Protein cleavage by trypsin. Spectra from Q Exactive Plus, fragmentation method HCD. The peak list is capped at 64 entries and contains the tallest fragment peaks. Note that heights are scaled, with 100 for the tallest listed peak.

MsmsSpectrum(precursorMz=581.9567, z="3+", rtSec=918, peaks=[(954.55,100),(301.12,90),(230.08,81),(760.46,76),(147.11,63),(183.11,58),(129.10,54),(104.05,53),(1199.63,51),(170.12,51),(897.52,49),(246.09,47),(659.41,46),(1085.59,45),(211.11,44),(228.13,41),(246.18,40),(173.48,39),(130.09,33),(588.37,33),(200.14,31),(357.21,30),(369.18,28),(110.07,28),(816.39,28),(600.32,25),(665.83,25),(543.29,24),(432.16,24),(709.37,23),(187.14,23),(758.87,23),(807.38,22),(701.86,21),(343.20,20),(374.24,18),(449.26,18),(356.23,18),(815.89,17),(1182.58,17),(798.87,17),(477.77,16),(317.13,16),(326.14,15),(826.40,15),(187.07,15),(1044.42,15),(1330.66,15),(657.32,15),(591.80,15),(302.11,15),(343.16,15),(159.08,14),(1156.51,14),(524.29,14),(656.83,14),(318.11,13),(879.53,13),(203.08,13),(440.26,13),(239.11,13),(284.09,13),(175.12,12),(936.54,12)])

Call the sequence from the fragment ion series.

From precursor m/z 581.9567 and charge 3+, the neutral mass comes to 1742.848 Da.

y fragments, read from the C-terminus, starting with one water and one proton (19.018):
y1 147.11: +128.09 = K
y2 246.18: +99.07 = V
y3 374.24: +128.06 = Q
y? 588.37: +214.13 = possibly L/I + T (order not shown)
y? 659.41: +71.04 = A
y? 760.46: +101.05 = T
y? 897.52: +137.06 = H
y? 954.55: +57.03 = G
y? 1085.59: +131.04 = M
y? 1199.63: +114.04 = N
y? 1330.66: +131.03 = M
The gap from the last y ion to the whole peptide (MH+) is 413.20, which corresponds to residues left unassigned

b ladder (N-terminus first), start = proton (1.007):
b2 228.13: +227.12 = possibly A + R, or L/I + N, or Q + V (order not shown)
b3 343.16: +115.03 = D
b? 1156.51: +813.35 = residues left unassigned

From b 343.16, y 1330.66 and the neutral mass: 71.04 = A

These singly charged ions give only part of the sequence: <227.12>DAMNMGHTA<214.13>QVK.

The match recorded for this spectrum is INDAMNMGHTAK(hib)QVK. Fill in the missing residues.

227.12 = IN (calculated 227.127)
214.13 = K(hib) (calculated 214.132)
Peptide mass: 1742.844 Da (calculated).

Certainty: good
Peak annotations: {"immonium M": 104.05, "immonium H": 110.07, "y1-H2O": 129.10, "y1-NH3": 130.09, "y1": 147.11, "int. DA-CO": 159.08, "int. DA": 187.07, "a2": 200.14, "int. AM": 203.08, "b2-NH3": 211.11, "b2": 228.13, "int. ND": 230.08, "int. MN": 246.09, "y2": 246.18, "int. NDA": 301.12, "int. AMN": 317.13, "int. DAM": 318.11, "b3-NH3": 326.14, "b3": 343.16, "int. K(hib)Q": 343.20, "y3-H2O": 356.23, "y3-NH3": 357.21, "y3": 374.24, "int. NDAM": 432.16, "y7-H2O++": 440.26, "y7++": 449.26, "y8++": 477.77, "int. HTAK(hib)": 524.29, "y9++": 543.29, "y4": 588.37, "y10-NH3++": 591.80, "y10++": 600.32, "y11-H2O++": 656.83, "y11-NH3++": 657.32, "y5": 659.41, "y11++": 665.83, "y13++": 758.87, "y6": 760.46, "y14-NH3++": 807.38, "y14++": 815.89, "y14++ iso1": 816.39, "y7": 897.52, "y8-H2O": 936.54, "y8": 954.55, "y9": 1085.59, "b11": 1156.51, "y10-NH3": 1182.58, "y10": 1199.63, "y11": 1330.66}